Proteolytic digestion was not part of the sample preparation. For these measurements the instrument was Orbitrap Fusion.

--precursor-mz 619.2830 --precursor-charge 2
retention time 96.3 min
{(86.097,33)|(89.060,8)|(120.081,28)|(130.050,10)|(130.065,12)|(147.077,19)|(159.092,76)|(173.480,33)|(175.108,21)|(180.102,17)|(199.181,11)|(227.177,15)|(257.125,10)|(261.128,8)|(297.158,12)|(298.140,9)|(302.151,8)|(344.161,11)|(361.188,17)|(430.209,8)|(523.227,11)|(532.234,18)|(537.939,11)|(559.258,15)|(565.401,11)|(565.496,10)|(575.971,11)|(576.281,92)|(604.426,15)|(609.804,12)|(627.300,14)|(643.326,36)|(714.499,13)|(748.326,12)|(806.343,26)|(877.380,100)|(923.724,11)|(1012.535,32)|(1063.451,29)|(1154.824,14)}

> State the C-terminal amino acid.
Valine, written V.

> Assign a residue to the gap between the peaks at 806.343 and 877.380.
A residue mass of 71.037, that of alanine (A), matches the observed gap of 71.037.

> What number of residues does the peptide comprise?
Residues: 11.

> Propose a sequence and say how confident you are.
IM[Oxidation]FDGPEAWGV
Reliability: 99%
Runners-up: -

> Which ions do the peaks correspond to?
175.11 -> y(2) | 361.19 -> y(3) | 261.13 -> b(2) | 523.23 -> b(4) | 806.34 -> b(7) | 877.38 -> b(8) | 1063.45 -> b(9) | 298.14 -> internal-PEA | 86.10 -> imm. L/I | 120.08 -> imm. F | 159.09 -> imm. W